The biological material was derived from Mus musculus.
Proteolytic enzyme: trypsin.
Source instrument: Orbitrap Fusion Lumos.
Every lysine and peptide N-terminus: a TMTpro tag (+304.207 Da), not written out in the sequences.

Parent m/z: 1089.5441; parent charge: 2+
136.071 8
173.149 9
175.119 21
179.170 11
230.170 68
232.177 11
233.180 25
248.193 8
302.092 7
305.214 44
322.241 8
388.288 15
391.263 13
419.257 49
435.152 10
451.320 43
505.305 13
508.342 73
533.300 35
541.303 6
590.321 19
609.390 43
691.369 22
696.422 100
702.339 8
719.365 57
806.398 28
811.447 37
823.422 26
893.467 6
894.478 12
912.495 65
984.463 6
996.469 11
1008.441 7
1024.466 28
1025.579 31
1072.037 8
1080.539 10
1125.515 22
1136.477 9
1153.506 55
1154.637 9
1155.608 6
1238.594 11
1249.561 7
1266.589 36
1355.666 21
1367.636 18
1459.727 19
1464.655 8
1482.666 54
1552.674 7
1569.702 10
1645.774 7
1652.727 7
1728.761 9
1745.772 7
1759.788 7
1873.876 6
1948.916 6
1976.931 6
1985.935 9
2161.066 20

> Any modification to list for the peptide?
Reportable modification: yes; dioxidation on W6.

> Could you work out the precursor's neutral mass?
Result 2177.074 Da; calc: (m/z − 1.00728) × 2.

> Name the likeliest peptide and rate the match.
NNGESW(diox)ELTDSTGK, good

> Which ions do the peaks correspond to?
y4: 696.422
y2: 508.342
y6: 912.495
b4: 719.365
b7: 1153.506
b10: 1482.666
b1: 419.257
whole tag: 305.214
y1: 451.320
y3: 609.390
y5: 811.447
b8: 1266.589
b2: 533.300
y7: 1025.579
b5: 806.398
b6: 1024.466
a4: 691.369
a7: 1125.515
y9-NH3: 1355.666
y10: 1459.727
b3: 590.321
b9: 1367.636
a1: 391.263
a2: 505.305
y6-H2O: 894.478
a6: 996.469
a8: 1238.594
int(ESW(diox)): 435.152
parent-H2O++: 1080.539
b11: 1569.702
b7-NH3: 1136.477
b10-H2O: 1464.655
b4-NH3: 702.339
b11-NH3: 1552.674
b8-NH3: 1249.561
y12: 1645.774
b12-H2O: 1652.727

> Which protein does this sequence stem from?
Periplakin (Ppl, Q9R269), residues 426 to 439.

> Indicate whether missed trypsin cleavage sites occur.
Zero missed sites.